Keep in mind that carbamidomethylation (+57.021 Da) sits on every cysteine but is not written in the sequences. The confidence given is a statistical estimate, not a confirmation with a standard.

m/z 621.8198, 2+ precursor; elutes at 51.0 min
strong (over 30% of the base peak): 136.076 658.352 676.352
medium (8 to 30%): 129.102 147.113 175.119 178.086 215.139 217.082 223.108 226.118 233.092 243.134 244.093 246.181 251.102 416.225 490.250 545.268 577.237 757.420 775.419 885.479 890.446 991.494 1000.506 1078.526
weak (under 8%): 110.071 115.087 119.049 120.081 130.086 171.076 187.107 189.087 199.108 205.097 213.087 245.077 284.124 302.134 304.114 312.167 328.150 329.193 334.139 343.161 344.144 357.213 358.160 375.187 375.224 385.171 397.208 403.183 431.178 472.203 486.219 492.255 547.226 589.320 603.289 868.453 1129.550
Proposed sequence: LEDQVLESPGR
Reliability: 99%
Modified residues: none
Chemical formula: C52H87N15O20
Calculated mass: 1241.6252 Da
Error: -0.1 ppm
Bonds covered: 9 of 10
Protein: Aspartyl/asparaginyl beta-hydroxylase (ASPH, Q28056)
Protein's organism: Bos taurus
Neutral mass: 1241.625 Da
Peaks accounted for: {"y_1": 175.119, "a_2": 215.139, "b_2": 243.134, "y_3-NH3": 312.167, "y_3": 329.193, "int. DQV": 343.161, "b_3": 358.160, "y_4": 416.225, "int. EDQV": 472.203, "b_4": 486.219, "y_5": 545.268, "y_6": 658.352, "y_7": 757.420, "y_8-NH3": 868.453, "y_8": 885.479, "y_9": 1000.506, "y_10": 1129.550}

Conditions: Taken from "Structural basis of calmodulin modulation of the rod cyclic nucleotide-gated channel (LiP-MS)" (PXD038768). Sample source (organism): Bos taurus. Sample conditions: material: rod outer segment membranes. Protease used: trypsin. These are HCD spectra acquired on Orbitrap Exploris 480.